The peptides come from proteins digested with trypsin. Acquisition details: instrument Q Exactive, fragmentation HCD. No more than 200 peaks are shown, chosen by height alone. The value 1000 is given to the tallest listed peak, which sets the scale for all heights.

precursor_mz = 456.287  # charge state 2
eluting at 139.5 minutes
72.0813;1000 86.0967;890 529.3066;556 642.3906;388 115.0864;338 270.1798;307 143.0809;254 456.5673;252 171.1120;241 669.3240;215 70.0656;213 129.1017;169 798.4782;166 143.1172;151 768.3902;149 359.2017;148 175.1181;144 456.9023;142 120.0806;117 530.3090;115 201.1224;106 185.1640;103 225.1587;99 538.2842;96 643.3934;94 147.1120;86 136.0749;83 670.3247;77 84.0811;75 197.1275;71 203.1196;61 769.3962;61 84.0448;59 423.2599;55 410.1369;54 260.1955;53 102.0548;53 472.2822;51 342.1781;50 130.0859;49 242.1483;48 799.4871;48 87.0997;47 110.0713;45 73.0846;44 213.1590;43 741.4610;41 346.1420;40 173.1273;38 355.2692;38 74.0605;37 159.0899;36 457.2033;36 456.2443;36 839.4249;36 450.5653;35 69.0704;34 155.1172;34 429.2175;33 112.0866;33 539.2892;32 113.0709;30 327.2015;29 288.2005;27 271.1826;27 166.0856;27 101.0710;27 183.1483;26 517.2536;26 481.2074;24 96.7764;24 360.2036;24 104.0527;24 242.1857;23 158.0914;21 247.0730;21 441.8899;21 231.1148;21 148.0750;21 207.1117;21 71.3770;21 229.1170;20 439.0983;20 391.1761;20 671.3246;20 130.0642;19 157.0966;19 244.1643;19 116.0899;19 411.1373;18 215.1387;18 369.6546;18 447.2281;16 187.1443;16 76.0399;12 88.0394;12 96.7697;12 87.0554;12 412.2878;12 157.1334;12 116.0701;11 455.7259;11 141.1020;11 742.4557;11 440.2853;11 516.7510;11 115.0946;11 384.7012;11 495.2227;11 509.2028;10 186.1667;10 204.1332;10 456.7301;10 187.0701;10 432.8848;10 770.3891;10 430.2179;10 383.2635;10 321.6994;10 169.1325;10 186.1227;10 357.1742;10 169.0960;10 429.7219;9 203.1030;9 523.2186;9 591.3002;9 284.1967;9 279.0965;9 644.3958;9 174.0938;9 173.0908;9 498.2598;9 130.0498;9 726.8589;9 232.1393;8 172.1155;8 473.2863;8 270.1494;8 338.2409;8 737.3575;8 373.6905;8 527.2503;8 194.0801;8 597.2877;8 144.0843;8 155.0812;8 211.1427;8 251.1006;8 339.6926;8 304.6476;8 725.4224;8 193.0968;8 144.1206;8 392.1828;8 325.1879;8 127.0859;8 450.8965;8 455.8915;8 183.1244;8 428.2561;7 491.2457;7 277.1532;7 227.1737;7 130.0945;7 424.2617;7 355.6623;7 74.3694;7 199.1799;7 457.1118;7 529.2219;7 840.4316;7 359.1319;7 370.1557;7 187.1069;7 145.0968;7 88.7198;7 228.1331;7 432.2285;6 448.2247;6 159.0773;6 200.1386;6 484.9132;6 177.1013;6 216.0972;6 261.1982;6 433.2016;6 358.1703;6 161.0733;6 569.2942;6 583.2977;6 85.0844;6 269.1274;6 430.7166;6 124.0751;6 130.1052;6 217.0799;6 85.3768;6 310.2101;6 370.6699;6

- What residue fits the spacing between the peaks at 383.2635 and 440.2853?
  gap=57.0218; residue=glycine (G); residue mass=57.0215

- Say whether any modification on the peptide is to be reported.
  Modifications to report: none.

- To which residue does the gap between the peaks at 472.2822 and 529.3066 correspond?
  It works out to 57.0244, which fits glycine (G) (residue mass 57.0215).

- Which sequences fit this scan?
  * IGVIGLPSR - confident

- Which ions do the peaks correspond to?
  y1 175.1181
y3 359.2017
y4 472.2822
y5 529.3066
y6 642.3906
y6(2+) 321.6994
y7 741.4610
y8 798.4782
b2 171.1120
b3 270.1798
b4 383.2635
b5 440.2853
y1-NH3 158.0914
y3-NH3 342.1781
y4-NH3(2+) 228.1331
a2 143.1172
a3 242.1857
a4 355.2692
a5 412.2878
internal GV-CO 129.1017
internal GV 157.0966
internal LP-CO 183.1483
internal VI-CO 185.1640
internal LP 211.1427
internal VI 213.1590
internal IGL 284.1967
internal GVIG 327.2015
imm(P) 70.0656
imm(V) 72.0813
imm(L/I) 86.0967
imm(R-NH3) 112.0866
imm(V) isotope 73.0846
imm(L/I) isotope 87.0997
a2 isotope 144.1206
b2 isotope 172.1155
internal VI-CO isotope 186.1667
b3 isotope 271.1826
y3 isotope 360.2036
y4 isotope 473.2863
y5 isotope 530.3090
y6 isotope 643.3934
y6 2nd isotope 644.3958
y8 isotope 799.4871

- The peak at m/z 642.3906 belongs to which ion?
  Identity of m/z 642.3906: y6 - the last 6 residues (IGLPSR), charge 1+.

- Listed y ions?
  y1, y3, y4, y5, y6, y7 and y8.

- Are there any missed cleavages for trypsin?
  None.

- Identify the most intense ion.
  m/z 72.0813 represents imm(V), namely the immonium ion of valine.